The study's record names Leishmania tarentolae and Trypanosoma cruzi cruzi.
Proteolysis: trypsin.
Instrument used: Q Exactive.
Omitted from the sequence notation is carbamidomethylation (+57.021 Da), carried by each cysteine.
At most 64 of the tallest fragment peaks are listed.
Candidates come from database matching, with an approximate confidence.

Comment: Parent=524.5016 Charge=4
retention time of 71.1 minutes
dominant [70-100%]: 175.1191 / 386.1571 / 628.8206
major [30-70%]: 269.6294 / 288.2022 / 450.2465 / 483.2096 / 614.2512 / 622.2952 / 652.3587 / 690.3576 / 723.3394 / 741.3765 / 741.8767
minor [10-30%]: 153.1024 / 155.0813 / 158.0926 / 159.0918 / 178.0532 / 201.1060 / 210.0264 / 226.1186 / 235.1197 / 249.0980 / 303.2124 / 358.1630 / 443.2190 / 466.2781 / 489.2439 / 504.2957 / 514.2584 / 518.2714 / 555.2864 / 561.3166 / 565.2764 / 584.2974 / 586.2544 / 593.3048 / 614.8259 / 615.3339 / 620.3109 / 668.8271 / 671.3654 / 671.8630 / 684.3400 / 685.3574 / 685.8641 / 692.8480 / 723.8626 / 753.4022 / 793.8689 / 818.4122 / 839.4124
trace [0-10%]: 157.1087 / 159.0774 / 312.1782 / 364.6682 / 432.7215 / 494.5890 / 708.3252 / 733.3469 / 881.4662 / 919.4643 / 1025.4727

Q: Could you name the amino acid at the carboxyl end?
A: Arginine [R].

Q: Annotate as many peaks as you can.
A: 175.1191 -> y1, 312.1782 -> y2, 443.2190 -> y3, 514.2584 -> y4, 839.4124 -> y7, 555.2864 -> y9^2, 628.8206 -> y10^2, 692.8480 -> y11^2, 741.3765 -> y12^2, 494.5890 -> y12^3, 249.0980 -> b2, 386.1571 -> b3, 483.2096 -> b4, 614.2512 -> b5, 157.1087 -> y1-18, 158.0926 -> y1-17, 620.3109 -> y10-17^2, 684.3400 -> y11-17^2, 358.1630 -> a3, 586.2544 -> a5, 741.8767 -> y12^2+i

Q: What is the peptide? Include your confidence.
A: (pyro)-QHHPMPQFNRPEVAMHR
Certainty: almost certain
Probable co-eluting peptide: RLAAGEGDRTGTAITGDFQR (4+), giving 450.2465 -> y3, 565.2764 -> y4, 622.2952 -> y5, 723.3394 -> y6